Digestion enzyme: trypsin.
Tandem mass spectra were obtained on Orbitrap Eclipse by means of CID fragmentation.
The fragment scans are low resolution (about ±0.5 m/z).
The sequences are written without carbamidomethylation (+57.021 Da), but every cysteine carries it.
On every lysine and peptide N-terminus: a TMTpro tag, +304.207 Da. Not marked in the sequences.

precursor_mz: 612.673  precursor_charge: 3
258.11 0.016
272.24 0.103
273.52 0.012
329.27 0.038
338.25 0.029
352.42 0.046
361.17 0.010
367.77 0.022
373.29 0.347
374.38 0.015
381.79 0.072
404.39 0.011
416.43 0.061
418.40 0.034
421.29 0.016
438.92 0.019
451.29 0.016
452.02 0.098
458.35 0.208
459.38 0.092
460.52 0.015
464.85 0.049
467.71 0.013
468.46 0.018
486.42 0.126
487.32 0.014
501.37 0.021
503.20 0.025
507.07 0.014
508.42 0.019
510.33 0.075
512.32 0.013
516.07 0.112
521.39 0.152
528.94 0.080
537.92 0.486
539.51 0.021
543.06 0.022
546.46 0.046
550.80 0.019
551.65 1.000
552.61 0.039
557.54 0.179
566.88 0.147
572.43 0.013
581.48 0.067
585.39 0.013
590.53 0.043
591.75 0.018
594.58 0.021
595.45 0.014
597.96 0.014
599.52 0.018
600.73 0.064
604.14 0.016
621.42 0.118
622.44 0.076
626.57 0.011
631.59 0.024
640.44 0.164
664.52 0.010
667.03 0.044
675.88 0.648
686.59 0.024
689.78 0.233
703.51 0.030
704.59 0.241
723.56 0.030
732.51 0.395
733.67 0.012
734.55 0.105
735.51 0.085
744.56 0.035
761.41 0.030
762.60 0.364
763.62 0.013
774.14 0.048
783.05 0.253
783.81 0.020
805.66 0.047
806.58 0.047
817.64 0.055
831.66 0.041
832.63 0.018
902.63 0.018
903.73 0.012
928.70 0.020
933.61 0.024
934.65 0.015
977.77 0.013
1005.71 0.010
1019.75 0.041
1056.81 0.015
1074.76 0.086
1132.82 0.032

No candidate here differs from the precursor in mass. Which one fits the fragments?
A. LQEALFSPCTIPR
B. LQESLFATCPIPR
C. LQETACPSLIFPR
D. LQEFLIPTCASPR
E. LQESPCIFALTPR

E, LQESPCIFALTPR. Matched ions (b and y): 7 for A, 8 for B, 6 for C, 7 for D and 17 for E.

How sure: high, 99%
Assigned peaks: 272.24 -> y2; 373.29 -> y3; 374.38 -> y3 isotope; 418.40 -> b1; 486.42 -> y4; 487.32 -> y4 isotope; 501.37 -> b6-H2O^2+; 528.94 -> y9-H2O^2+; 537.92 -> y9^2+; 539.51 -> y5-H2O; 546.46 -> b2; 557.54 -> y5; 566.88 -> b7^2+; 581.48 -> y10^2+; 640.44 -> b8^2+; 667.03 -> b9-H2O^2+; 675.88 -> b9^2+; 686.59 -> y6-H2O; 704.59 -> y6; 723.56 -> b10-H2O^2+; 732.51 -> b10^2+; 734.55 -> a4; 744.56 -> b4-H2O; 762.60 -> b4; 763.62 -> b4 isotope; 774.14 -> b11-H2O^2+; 783.05 -> b11^2+; 817.64 -> y7; 1019.75 -> b6; 1074.76 -> y9; 1132.82 -> b7